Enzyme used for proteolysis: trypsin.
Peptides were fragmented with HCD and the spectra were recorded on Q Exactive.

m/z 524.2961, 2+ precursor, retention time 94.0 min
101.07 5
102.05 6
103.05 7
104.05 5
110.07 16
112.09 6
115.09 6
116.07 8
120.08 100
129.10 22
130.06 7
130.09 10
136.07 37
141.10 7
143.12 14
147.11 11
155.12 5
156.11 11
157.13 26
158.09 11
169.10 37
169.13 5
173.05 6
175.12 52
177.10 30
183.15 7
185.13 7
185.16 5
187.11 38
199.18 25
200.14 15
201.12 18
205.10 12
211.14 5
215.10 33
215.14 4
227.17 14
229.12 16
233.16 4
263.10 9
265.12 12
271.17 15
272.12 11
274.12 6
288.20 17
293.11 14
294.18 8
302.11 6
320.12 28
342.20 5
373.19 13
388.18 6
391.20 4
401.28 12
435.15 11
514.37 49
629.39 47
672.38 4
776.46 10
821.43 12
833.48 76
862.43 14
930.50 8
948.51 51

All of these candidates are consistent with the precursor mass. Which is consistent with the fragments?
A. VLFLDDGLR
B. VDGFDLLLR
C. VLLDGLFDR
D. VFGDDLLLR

The answer is B, VDGFDLLLR. b and y ions matched in the spectrum: 3 for A, 10 for B, 2 for C and 6 for D.

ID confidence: confident
Fragment matches:
mz,ion
112.09,immonium R-NH3
120.08,immonium F
158.09,y1-NH3
173.05,internal DG
175.12,y1
177.10,internal GF-CO
187.11,a2
199.18,internal LL-CO
201.12,internal DL-CO
205.10,internal GF
215.10,b2
227.17,internal LL
229.12,internal DL
263.10,internal FD
271.17,y2-NH3
272.12,b3
288.20,y2
320.12,internal DGF
342.20,internal DLL
401.28,y3
435.15,internal DGFD
514.37,y4
629.39,y5
776.46,y6
833.48,y7
930.50,y8-H2O
948.51,y8